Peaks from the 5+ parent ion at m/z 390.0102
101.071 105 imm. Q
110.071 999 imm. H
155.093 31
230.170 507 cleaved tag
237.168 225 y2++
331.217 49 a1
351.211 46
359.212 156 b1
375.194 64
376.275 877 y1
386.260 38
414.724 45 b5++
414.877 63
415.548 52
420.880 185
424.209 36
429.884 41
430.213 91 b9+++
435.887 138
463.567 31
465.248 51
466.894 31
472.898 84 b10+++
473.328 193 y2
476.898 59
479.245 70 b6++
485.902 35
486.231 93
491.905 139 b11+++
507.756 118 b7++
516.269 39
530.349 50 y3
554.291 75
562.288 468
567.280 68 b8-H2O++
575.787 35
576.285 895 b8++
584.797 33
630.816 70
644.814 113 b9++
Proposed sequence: [TMT6plex]-EPSREEGHHQGPK[TMT6plex]
Confidence: 99%
Intensity explained: 74%
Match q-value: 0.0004
Protein: Uncharacterized protein (ENSRNOG00000069878, A0A8I6AUG6)
Location: 188-200
Taxon: Rattus norvegicus

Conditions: Species sampled: Rattus norvegicus. The peptides come from proteins digested with trypsin. The measurements used Q Exactive as the mass spectrometer and HCD for fragmentation.